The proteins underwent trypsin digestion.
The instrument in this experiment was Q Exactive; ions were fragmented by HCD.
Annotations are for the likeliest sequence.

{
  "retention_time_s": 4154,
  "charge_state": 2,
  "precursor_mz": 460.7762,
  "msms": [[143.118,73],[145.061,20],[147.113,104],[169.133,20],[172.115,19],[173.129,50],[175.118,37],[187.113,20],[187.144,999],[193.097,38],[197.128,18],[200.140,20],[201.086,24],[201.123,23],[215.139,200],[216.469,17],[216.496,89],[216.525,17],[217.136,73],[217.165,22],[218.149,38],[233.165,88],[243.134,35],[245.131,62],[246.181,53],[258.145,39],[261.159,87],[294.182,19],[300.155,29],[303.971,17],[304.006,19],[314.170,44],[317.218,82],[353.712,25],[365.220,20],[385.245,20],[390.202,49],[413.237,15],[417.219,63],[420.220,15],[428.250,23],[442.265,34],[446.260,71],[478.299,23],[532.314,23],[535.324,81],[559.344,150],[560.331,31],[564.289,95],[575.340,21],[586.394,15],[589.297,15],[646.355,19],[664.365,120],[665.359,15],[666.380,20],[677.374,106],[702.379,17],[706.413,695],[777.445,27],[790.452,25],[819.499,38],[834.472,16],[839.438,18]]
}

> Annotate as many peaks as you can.
147.113  y1+
246.181  y2+
317.218  y3+
446.260  y4+
559.344  y5+
706.413  y6+
353.712  y6++
819.499  y7+
215.139  b2+
428.250  y4-H2O+
197.128  b2-H2O+
187.144  a2+
201.086  int. EA
233.165  int. LF-CO
243.134  int. LE
261.159  int. LF
300.155  int. EAV
314.170  int. LEA
390.202  int. FLE
413.237  int. LEAV

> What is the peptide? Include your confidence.
TLFLEAVK (99%)
Another precursor seems to contribute: SGLEGLFAK/2 at m/z 461.25, with b2+ 145.061, y2+ 218.149, b3+ 258.145, y3+ 365.220, y4+ 478.299, y5+ 535.324, y6+ 664.365, y7+ 777.445, y8+ 834.472